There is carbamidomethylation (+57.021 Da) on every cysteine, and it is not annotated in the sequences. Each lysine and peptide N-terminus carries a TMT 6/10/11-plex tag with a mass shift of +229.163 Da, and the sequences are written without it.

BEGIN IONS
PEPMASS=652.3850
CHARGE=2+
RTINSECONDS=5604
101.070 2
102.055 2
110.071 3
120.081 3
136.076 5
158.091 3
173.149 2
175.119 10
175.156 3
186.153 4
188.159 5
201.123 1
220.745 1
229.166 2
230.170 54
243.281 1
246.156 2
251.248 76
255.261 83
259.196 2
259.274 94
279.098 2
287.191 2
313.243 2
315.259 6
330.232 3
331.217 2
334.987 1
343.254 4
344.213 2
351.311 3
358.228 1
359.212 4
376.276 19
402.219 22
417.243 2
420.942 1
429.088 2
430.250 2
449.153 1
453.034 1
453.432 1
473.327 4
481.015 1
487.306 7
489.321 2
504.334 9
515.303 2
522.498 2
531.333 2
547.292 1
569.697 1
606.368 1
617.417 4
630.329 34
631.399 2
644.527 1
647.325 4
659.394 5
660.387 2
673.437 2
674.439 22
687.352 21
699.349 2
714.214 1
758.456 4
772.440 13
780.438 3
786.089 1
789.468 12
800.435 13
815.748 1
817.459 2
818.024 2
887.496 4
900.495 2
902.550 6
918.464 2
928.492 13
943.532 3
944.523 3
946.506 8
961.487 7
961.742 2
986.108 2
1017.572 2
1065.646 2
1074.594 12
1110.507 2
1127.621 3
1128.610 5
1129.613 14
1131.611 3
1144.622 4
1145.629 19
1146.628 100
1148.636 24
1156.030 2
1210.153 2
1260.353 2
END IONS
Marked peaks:
376.28  y1
504.33  y2
617.42  y3
674.44  y4
789.47  y5
902.55  y6
1017.57  y7
287.19  b1
402.22  b2
515.30  b3
630.33  b4
687.35  b5
800.44  b6
928.49  b7
772.44  y5-NH3
259.20  a1
487.31  a3
900.50  a7
101.07  Q immonium
230.17  intact tag
Rank 1: GDIDGLQK
Match probability: 0.99
Theoretical neutral mass: 1302.7549 Da
Precursor error: +0.4 ppm
Bonds covered: 7 of 7
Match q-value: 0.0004
Species: Mytilus galloprovincialis

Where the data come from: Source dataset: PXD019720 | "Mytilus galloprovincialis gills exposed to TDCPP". Sampled organism(s): Mytilus galloprovincialis. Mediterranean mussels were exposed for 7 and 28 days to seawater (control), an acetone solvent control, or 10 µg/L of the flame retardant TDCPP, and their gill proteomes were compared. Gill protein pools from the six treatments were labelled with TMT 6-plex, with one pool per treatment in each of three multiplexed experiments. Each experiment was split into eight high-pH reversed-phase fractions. The sample: run type: fraction series; material: gills; mixed conditions: control, solvent control (acetone) and TDCPP 10 µg/L at 7 and 28 days; extract: high pH reversed-phase peptide fraction; fraction: fraction 3. Digestion: trypsin. Instrument for these spectra: LTQ Orbitrap Elite.